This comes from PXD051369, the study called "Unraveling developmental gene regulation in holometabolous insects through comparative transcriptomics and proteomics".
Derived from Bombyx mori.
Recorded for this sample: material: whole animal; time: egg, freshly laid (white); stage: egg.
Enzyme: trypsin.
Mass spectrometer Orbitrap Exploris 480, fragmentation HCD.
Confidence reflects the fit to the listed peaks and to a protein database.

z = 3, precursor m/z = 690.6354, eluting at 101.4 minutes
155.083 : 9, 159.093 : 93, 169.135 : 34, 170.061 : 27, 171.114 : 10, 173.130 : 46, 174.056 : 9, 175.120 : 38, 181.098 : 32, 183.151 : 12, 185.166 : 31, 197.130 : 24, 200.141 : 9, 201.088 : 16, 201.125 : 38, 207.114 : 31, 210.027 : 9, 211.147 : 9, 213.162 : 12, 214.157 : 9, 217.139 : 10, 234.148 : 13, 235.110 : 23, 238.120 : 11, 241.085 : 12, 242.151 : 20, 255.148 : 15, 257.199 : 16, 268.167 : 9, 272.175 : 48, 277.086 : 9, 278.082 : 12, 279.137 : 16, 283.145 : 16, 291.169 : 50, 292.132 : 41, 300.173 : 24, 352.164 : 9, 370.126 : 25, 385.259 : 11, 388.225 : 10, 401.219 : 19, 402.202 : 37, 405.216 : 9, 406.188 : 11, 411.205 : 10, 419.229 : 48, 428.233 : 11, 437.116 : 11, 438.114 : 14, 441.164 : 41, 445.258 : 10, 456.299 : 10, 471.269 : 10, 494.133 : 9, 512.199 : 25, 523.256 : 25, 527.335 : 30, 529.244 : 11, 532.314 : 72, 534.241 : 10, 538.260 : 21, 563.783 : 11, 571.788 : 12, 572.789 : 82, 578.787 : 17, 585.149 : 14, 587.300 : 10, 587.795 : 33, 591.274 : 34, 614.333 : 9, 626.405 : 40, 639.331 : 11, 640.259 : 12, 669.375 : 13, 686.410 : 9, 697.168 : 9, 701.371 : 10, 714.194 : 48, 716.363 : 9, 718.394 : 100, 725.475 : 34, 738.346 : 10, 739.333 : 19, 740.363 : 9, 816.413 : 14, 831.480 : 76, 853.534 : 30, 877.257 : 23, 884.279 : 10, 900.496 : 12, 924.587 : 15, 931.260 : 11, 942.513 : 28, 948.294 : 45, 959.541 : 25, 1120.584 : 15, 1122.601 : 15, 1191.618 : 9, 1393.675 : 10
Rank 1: M(diox)NC(cam)M(ox)EYAYQLWLQGSK (high, 90%)
Formula: C89H132N22O29S3; Theoretical neutral mass: 2068.8693 Da; Error: +7.3 ppm; Bond coverage: 13 of 15; Order not shown by the fragments: M1-N2, S15-K16
Peak annotations:
234.15  y2
291.17  y3
419.23  y4
532.31  y5
718.39  y6
831.48  y7
959.54  y8
1122.60  y9
278.08  b2
438.11  b3
585.15  b4
714.19  b5
877.26  b6
948.29  b7
401.22  y4-H2O
402.20  y4-NH3
701.37  y6-NH3
942.51  y8-NH3
471.27  y8-H2O++
697.17  b5-NH3
931.26  b7-NH3
405.22  internal YQL
428.23  internal QLW
437.12  internal C(cam)M(ox)E
159.09  imm. W